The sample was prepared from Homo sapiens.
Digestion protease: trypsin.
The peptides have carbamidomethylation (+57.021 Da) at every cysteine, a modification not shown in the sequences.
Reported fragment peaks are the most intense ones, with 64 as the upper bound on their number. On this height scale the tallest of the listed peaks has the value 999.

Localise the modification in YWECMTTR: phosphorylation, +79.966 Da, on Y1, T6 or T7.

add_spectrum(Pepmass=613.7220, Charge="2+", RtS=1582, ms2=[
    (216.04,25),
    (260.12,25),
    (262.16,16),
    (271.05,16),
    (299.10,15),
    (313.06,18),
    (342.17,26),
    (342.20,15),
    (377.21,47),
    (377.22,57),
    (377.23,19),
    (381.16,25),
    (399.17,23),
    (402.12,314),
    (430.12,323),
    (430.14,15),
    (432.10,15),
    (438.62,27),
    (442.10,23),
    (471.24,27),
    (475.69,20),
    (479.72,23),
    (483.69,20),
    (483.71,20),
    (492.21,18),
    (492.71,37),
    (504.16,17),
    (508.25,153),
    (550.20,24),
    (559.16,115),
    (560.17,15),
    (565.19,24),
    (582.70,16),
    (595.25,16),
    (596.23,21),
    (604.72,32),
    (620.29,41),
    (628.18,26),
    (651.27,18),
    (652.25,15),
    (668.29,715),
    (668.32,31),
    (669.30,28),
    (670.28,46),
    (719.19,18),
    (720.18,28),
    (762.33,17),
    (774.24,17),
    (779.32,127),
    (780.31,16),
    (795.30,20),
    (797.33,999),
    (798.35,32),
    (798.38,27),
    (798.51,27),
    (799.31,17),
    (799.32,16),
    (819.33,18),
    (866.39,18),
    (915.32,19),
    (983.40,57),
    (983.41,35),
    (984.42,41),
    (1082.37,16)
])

Take b_2 at 430.12, y_5 at 668.29 and y_6 at 797.33: this evidence fits Y1 and not T6. A fit to b_2 at 430.12, y_5 at 668.29 and y_6 at 797.33 is obtained with Y1 and not with T7. The site of modification is Y1; the peptide is Y(ph)WECMTTR.

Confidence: very strong, 99%
Assignments: 216.04 [a_1]; 377.22 [y_3]; 399.17 [y_6 2+]; 402.12 [a_2]; 430.12 [b_2]; 483.69 [y_7-NH3 2+]; 492.21 [y_7 2+]; 508.25 [y_4]; 559.16 [b_3]; 604.72 [parent-H2O 2+]; 651.27 [y_5-NH3]; 668.29 [y_5]; 719.19 [b_4]; 779.32 [y_6-H2O]; 780.31 [y_6-NH3]; 797.33 [y_6]; 983.41 [y_7]; 984.42 [y_7 M+1]